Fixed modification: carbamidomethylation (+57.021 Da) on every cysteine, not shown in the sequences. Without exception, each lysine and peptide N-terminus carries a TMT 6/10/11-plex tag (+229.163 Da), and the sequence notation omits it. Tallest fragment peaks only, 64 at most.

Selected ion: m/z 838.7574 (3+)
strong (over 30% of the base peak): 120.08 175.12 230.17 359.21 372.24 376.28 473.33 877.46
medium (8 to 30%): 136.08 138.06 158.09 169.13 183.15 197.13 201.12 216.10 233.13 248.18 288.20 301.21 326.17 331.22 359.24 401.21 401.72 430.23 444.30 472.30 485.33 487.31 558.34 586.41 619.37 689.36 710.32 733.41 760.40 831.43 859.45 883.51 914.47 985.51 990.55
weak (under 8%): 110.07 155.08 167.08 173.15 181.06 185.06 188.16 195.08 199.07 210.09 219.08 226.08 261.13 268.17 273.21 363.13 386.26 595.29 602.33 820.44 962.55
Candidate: EIFNSGISQM(+15.99)LAM(+15.99)AASNEALR (99%)
Calculated mass: 2513.2457 Da
Bonds covered: 14 of 20
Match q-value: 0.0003
Observed mass: 2513.250 Da
Residues the ladder does not order: S8-M13, N17-E18
Fragment annotation:
  230.17 cleaved tag
  175.12 y1
  877.46 b6
  120.08 Imm-F
  359.21 b1
  472.30 b2
  619.37 b3
  359.24 y3
  914.47 y9-CH4SO
  985.51 y10-CH4SO
  831.43 y8
  990.55 b7
  689.36 y6
  760.40 y7
  288.20 y2
  733.41 b4
  158.09 y1-NH3
  859.45 b6-H2O
  444.30 a2
  331.22 a1
  962.55 a7
  602.33 y5
  820.44 b5
  363.13 int. SQM(+15.99)

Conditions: organism=Emiliania huxleyi. The enzyme used for digestion was trypsin. How were the spectra acquired? On Q Exactive HF, using HCD.